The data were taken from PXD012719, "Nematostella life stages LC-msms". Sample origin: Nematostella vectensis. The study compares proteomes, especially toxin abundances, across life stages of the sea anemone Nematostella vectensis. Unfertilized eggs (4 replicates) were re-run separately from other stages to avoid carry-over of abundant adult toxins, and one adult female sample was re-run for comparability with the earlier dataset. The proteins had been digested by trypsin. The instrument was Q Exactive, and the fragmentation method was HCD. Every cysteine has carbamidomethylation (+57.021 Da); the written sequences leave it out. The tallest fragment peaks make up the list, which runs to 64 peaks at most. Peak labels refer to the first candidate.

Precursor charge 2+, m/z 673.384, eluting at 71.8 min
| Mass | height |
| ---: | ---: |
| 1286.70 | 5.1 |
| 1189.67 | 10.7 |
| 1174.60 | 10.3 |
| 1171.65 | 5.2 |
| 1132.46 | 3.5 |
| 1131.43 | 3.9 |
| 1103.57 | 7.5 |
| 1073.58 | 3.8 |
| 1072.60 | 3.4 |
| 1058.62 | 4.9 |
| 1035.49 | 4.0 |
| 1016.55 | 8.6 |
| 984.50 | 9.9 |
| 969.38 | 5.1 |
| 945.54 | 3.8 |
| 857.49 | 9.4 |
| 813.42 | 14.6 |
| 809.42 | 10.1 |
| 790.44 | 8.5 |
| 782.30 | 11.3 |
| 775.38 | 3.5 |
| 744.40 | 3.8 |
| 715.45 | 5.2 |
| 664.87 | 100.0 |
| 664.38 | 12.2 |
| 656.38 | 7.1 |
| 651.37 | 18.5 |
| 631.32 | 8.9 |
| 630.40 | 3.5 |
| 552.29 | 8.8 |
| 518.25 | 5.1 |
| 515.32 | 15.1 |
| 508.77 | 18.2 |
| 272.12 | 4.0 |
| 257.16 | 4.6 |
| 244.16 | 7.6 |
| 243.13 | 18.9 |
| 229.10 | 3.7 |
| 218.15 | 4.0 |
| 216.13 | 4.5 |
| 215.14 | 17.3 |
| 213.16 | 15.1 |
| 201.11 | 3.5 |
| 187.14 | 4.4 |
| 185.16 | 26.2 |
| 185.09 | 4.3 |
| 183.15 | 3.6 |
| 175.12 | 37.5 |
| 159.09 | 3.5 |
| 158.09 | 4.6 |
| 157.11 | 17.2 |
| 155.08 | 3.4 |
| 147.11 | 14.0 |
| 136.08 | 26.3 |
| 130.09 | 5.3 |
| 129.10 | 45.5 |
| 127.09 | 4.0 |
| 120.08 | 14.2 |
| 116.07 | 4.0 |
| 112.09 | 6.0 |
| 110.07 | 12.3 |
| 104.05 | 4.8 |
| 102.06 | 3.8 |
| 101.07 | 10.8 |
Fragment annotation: 175.12 is y1, 715.45 is y6, 945.54 is y8, 1058.62 is y9, 1189.67 is y10, 631.32 is b5, 744.40 is b6, 857.49 is b7, 1072.60 is b9, 1171.65 is b10, 157.11 is y1-H2O, 158.09 is y1-NH3, 257.16 is y2-NH3, 664.38 is parent-H2O(2+), 664.87 is parent-NH3(2+), 102.06 is Imm-E, 104.05 is Imm-M, 112.09 is Imm-R-NH3
Candidate: RMITEIITNVR [99%]
PTMs: none | Bonds covered: 8 of 10 | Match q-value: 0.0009 | Source protein: Vitellogenin (NEMVEDRAFT_v1g205229, A7S177) | Residues: 403-413 | Protein's organism: Nematostella vectensis